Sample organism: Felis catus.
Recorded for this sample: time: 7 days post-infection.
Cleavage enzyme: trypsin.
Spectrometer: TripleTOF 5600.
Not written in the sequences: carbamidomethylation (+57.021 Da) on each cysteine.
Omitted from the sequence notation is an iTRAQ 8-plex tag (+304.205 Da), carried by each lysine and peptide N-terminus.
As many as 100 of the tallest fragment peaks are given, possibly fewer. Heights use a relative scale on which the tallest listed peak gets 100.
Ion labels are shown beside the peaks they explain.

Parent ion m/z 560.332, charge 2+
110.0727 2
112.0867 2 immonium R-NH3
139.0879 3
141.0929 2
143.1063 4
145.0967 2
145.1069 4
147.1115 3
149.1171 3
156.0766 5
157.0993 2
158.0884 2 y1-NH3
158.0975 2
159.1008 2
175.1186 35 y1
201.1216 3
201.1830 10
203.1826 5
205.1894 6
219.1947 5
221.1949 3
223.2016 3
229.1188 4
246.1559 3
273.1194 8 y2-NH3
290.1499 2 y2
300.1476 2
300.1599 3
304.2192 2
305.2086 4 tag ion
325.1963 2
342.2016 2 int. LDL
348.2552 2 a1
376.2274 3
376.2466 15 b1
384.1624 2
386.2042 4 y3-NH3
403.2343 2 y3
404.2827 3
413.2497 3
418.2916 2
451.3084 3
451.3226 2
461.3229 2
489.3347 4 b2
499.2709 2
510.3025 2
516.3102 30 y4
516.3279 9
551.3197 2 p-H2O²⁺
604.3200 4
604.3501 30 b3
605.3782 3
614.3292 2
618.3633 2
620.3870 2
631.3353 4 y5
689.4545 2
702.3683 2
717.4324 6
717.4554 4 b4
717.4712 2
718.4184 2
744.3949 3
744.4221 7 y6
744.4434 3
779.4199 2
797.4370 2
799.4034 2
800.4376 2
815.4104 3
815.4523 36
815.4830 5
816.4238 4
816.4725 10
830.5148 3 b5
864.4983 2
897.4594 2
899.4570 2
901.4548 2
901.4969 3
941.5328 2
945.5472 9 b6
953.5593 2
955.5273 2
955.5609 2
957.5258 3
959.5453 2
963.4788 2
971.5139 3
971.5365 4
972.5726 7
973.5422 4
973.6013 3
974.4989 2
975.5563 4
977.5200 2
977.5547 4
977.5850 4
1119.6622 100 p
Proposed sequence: ALDLLDR, 80%; else AIDILDR, 15%
Leucine and isoleucine cannot be told apart here.
Observed mass: 1118.649 Da